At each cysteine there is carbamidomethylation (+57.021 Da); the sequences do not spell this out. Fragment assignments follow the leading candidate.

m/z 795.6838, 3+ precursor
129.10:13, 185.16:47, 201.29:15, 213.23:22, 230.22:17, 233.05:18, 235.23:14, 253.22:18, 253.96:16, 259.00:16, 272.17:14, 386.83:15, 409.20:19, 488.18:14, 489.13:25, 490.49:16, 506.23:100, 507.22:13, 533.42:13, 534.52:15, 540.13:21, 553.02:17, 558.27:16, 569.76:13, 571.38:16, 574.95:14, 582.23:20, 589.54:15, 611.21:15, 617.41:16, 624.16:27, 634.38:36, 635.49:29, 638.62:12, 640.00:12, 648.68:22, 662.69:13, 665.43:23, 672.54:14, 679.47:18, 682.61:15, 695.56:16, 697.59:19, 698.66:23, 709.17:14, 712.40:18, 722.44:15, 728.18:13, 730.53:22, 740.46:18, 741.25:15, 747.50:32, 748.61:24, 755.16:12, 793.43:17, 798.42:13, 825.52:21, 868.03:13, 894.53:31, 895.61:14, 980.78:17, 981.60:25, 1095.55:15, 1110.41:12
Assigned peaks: 409.20 = y3, 506.23 = y4, 507.22 = y4 13C, 634.38 = y5, 698.66 = y12++, 722.44 = b6, 747.50 = y6, 894.53 = y7, 895.61 = y7 13C, 981.60 = y8, 1095.55 = y9
ID: NNS(+79.97)RAVS(+79.97)TANDNSFLQPPHR
Reliability: 65%
Alternative assignments: NNS(+79.97)RAVST(+79.97)ANDNSFLQPPHR, probability 25%
Positional isomers that this scan does not fully resolve.
Taxon: Saccharomyces cerevisiae; Observed mass: 2384.030 Da

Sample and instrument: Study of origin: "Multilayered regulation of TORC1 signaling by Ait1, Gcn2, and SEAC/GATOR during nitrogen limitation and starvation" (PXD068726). Sample species: Saccharomyces cerevisiae. The enzyme used for digestion was trypsin. MS used: Orbitrap Fusion Lumos. Low-resolution MS/MS; allow 0.5 m/z on fragment masses.